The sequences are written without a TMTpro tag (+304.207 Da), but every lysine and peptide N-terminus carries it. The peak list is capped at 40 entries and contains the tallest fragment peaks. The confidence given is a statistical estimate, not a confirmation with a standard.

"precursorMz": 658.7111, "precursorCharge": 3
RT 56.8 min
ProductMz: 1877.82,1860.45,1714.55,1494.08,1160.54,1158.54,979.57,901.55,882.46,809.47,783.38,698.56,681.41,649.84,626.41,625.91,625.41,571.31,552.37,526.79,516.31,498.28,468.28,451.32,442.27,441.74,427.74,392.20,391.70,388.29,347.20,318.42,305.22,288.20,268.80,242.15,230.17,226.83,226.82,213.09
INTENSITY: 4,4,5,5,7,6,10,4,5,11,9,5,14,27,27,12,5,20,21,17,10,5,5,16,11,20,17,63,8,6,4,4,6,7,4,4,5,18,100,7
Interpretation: HQ[Deamidated]PDVIGLQETK
Posterior probability: 99%
Mods: deamidation on Q2
Calculated mass: 1973.1079 Da
Precursor mass error: +1.8 ppm
Matched intensity: 43%
Backbone bonds with an ion: 10 of 11
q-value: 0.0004
Precursor neutral mass: 1973.111 Da
Order taken from the database: P3-D4
What each peak is: 213.09 -> internal PD; 242.15 -> internal LQ; 305.22 -> tag ion; 392.20 -> b4^2; 441.74 -> b5^2; 442.27 -> b1; 451.32 -> y1; 498.28 -> b6^2; 526.79 -> b7^2; 552.37 -> y2; 571.31 -> b2; 681.41 -> y3; 809.47 -> y4; 882.46 -> b5; 979.57 -> y6

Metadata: Digestion: trypsin. MS instrument: Orbitrap Fusion Lumos.